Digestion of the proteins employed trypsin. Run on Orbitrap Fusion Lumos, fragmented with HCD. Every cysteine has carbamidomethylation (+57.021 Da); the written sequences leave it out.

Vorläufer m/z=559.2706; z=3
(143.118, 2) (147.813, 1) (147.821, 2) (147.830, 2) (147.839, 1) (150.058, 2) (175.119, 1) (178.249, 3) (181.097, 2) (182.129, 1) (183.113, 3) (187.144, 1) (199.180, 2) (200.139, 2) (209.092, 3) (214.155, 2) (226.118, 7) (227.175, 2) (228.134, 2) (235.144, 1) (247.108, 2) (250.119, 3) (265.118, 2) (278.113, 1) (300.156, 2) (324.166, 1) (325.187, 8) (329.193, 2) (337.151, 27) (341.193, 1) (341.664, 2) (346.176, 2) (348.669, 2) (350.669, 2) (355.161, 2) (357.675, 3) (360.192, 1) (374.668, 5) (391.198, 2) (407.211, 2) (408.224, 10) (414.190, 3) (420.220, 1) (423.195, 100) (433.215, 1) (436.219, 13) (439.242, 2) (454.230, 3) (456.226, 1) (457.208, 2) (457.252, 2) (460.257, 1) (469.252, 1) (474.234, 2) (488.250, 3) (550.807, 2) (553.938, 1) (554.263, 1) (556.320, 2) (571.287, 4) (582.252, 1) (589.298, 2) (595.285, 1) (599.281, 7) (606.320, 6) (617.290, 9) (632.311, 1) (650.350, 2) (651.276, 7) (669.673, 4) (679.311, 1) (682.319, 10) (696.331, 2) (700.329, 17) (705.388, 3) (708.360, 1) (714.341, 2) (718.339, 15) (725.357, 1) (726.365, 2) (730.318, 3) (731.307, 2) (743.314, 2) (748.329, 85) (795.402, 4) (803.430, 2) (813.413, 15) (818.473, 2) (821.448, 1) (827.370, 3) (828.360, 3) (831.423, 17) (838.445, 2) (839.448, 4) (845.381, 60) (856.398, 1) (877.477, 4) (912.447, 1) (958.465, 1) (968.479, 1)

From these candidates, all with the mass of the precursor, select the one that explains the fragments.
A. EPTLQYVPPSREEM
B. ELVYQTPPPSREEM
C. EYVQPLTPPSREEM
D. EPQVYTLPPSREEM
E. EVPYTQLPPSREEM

Best fit: D
Matched ions (b and y): 9 for A, 7 for B, 8 for C, 13 for D and 9 for E.

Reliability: 0.99
Ions assigned:
- 423.195: y7++
- 748.329: y6+
- 845.381: y7+
- 337.151: b3-H2O+
- 700.329: b6-H2O+
- 831.423: b7+
- 718.339: b6+
- 813.413: b7-H2O+
- 436.219: b4-H2O+
- 617.290: b5+
- 325.187: int PQV
- 226.118: int PQ
- 599.281: b5-H2O+
- 651.276: y5+
- 374.668: y6++
- 209.092: b2-H2O+
- 488.250: int PQVY
- 828.360: y7-NH3+
- 454.230: b4+
- 827.370: y7-H2O+
- 730.318: y6-H2O+
- 414.190: y7-H2O++
- 391.198: int QVY
- 696.331: int PPSREE
- 731.307: y6-NH3+
- 355.161: b3+
- 803.430: a7+
- 200.139: int QV-CO
- 265.118: int YT
- 589.298: a5+
- 228.134: int QV
- 150.058: y1+
- 247.108: int YT-H2O
- 958.465: y8+
- 725.357: y12++
- 341.193: int PSR